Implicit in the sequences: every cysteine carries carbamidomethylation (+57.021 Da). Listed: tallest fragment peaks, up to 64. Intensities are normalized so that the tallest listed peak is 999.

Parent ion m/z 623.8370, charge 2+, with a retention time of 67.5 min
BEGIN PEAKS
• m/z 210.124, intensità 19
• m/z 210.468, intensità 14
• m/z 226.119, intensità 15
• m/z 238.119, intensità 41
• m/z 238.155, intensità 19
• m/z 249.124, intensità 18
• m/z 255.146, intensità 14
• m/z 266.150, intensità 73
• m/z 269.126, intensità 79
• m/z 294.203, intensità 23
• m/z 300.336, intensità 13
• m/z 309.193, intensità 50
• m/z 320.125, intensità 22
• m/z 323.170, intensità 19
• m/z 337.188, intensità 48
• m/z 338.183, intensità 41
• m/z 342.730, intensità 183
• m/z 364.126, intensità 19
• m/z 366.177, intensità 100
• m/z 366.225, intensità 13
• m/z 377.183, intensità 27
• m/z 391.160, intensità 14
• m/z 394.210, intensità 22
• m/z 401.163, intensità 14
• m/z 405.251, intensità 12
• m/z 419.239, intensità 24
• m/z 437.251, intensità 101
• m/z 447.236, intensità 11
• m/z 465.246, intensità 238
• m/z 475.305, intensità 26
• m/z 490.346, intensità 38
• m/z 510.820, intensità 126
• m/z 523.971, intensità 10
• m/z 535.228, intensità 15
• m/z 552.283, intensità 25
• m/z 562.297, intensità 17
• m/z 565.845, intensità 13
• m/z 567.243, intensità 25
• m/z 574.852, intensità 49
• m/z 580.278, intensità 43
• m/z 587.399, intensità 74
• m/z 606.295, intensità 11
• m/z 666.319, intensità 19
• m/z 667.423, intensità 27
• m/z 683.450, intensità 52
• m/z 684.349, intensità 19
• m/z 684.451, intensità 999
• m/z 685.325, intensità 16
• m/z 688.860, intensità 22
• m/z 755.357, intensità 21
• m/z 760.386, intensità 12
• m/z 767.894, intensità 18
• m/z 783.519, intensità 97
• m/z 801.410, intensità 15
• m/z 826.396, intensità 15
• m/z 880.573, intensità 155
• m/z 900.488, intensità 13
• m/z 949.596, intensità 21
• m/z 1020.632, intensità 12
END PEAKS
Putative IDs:
1. GAAS[Phospho]PVPPPLVR[Label:13C(6)], firm
PTMs: phosphorylation on S4 and a heavy SILAC label on R12
Cleavages seen: 5 of 11
From protein: Dual specificity phosphatase 28 (DUSP28, Q4G0W2)
Protein positions: 10-21
Species: Homo sapiens
Order not shown by the fragments: G1-S4, P9-R12
Labelled peaks:
ion	m/z
y4	490.346
y5 +P	587.399
y6 +P	684.451
y6++	342.730
y7 +V	783.519
y8 +P	880.573
y6-NH3	667.423
y9-H3PO4	949.596
y9-H3PO4++	475.305
y10-H3PO4	1020.632
y10-H3PO4++	510.820
b4-H3PO4	269.126
b5-H3PO4	366.177
b6-H3PO4	465.246
b7-H3PO4	562.297
p-H3PO4++	574.852
internal S[Phospho]PV	364.126
internal PPPL	405.251

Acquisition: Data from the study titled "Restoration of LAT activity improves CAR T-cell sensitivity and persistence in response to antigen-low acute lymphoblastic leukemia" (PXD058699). Sample from Homo sapiens. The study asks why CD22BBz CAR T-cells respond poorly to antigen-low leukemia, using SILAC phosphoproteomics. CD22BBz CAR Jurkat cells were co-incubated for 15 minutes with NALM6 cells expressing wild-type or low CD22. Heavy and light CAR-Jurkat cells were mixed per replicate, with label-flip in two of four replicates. The sample: strain: Jurkat (CD22BBz CAR clone) co-incubated with NALM6; material: cells; time: 15 min co-incubation; extract: phosphopeptides (TiO2 and Fe-NTA enrichment); fraction: high pH fraction 11. The peptides result from digestion with trypsin. Instrument and fragmentation method: Q Exactive HF-X, HCD.